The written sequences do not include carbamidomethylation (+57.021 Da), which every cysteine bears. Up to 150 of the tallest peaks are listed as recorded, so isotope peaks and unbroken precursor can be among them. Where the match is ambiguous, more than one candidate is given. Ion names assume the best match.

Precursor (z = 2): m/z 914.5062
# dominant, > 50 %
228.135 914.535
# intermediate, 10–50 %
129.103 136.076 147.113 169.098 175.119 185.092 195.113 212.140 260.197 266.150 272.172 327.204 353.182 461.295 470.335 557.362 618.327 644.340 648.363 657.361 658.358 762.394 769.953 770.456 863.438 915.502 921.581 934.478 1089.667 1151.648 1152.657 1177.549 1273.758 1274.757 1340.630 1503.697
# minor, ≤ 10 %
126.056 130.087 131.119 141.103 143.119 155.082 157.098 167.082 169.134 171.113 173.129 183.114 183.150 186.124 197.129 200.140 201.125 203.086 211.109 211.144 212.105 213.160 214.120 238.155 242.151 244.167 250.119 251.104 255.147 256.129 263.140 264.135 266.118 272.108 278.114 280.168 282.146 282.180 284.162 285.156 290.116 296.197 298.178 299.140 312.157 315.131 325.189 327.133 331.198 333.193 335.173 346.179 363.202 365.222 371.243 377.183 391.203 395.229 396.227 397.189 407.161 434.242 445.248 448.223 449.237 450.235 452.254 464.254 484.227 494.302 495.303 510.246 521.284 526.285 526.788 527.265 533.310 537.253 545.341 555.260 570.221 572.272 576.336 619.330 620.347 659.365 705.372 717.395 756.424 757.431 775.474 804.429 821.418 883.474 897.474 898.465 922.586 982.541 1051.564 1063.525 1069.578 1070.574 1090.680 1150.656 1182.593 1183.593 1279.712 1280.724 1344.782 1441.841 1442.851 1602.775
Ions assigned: 129.103 (y1-18), 130.087 (y1-17), 147.113 (y1), 203.086 (b2), 256.129 (internal ASP), 260.197 (y2), 264.135 (internal SPP-18), 266.150 (internal PPA), 272.108 (b3-18), 280.168 (internal SPI-18), 282.146 (internal SPP), 284.162 (internal VSP), 290.116 (b3), 298.178 (internal SPI), 353.182 (internal ASPP), 363.202 (internal PPAP), 365.222 (internal PPAV), 434.242 (internal PAPPA), 450.235 (internal PPAPS), 452.254 (internal PPAVS), 461.295 (y9^2), 470.335 (y4), 484.227 (b5), 527.265 (a6), 533.310 (internal PAPPAV), 537.253 (b6-18), 545.341 (y11^2), 555.260 (b6), 557.362 (y5), 769.953 (y16^2), 770.456 (y16^2+i), 921.581 (y9), 922.586 (y9+i), 1089.667 (y11), 1273.758 (y13), 1274.757 (y13+i), 1344.782 (y14), 1441.841 (y15), 1442.851 (y15+i)
Assignment: MASPPAPSPAPPAVSPIIK (very strong)
Modifications: none | Chemical formula: C84H138N20O23S | Calculated mass: 1826.9964 Da | Bonds covered: 11 of 18 | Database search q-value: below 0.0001 | Neutral mass: 1826.998 Da | Order not shown by the fragments: M1-A2, P7-S8, P9-A10, P11-V14, P16-I17

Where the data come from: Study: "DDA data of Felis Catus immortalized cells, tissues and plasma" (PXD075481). The sample comes from Felis catus. Experimental condition: material: brain tissue; health: healthy. Proteolysis: trypsin. Instrument used: Q Exactive HF. Fragmentation used: HCD.